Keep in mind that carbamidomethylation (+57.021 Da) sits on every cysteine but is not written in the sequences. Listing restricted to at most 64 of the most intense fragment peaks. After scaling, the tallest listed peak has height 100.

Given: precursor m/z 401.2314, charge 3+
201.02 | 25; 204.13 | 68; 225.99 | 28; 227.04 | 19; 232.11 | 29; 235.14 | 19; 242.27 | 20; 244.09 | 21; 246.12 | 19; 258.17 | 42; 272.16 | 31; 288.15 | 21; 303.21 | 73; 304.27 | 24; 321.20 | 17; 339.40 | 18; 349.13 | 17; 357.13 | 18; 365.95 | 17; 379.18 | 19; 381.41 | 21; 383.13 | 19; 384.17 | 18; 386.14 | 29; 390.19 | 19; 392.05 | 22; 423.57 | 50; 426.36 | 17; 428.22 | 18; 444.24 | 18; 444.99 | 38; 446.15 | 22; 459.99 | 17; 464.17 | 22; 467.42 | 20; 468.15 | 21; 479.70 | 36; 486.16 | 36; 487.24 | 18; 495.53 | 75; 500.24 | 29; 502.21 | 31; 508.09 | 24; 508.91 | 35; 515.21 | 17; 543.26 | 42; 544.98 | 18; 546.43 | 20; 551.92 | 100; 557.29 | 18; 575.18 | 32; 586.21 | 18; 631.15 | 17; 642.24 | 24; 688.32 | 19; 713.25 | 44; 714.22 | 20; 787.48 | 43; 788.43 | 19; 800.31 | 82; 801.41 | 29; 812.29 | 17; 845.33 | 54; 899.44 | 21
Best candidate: none found
Observed mass: 1200.672 Da

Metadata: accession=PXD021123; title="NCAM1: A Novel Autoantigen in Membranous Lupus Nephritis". Species sampled: Homo sapiens. Digested with trypsin. Peptides were fragmented with HCD and the spectra were recorded on Orbitrap Fusion Lumos. Expect fragment mass errors of up to 0.5 m/z.